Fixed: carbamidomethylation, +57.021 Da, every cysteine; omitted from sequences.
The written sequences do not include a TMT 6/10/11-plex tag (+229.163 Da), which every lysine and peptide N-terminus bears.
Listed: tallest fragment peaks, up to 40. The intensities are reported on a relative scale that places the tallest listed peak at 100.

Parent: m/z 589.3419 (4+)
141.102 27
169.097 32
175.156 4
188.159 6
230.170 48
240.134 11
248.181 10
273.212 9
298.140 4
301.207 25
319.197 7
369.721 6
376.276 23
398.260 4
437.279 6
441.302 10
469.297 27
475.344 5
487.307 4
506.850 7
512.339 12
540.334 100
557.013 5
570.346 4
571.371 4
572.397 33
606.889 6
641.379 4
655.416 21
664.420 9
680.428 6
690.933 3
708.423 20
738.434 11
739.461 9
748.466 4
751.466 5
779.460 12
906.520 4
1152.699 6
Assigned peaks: 540.33 = b4, 230.17 = cleaved tag, 572.40 = y3, 169.10 = internal-PA, 469.30 = b3, 141.10 = internal-PA-CO, 301.21 = b1, 376.28 = y1, 655.42 = y8-H3PO4(2+), 708.42 = b6, 779.46 = b7, 512.34 = a4, 240.13 = internal-PAA, 441.30 = a3, 273.21 = a1, 739.46 = y10-H3PO4(2+), 506.85 = y5-H3PO4(2+), 606.89 = y7-H3PO4(2+), 680.43 = a6, 751.47 = a7, 475.34 = y2, 571.37 = y6-H3PO4(2+), 298.14 = internal-PAE, 398.26 = b2, 487.31 = internal-EK, 690.93 = y9-H3PO4(2+)
Sequences that fit: {"APAAPAAPAPAEKT(ph)PVK": "almost certain"}
PTMs: phosphorylation on T14
Calculated monoisotopic mass: 2353.3379 Da
Matched intensity: 85%
Bonds covered: 9 of 16
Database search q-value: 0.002
Taxon: Homo sapiens
Cleavage: one end was not made by the enzyme
Residues whose order the peaks leave open: P5-A6, P8-T14

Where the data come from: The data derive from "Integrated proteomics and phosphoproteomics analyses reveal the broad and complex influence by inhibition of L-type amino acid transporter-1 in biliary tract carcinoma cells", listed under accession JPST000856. Sampled organism(s): Homo sapiens. Sample conditions: strain: KKU-213; material: biliary tract cancer cells; extract: IMAC phosphopeptide enrichment. Peptides were produced with trypsin as the protease. Instrument for these spectra: Q Exactive.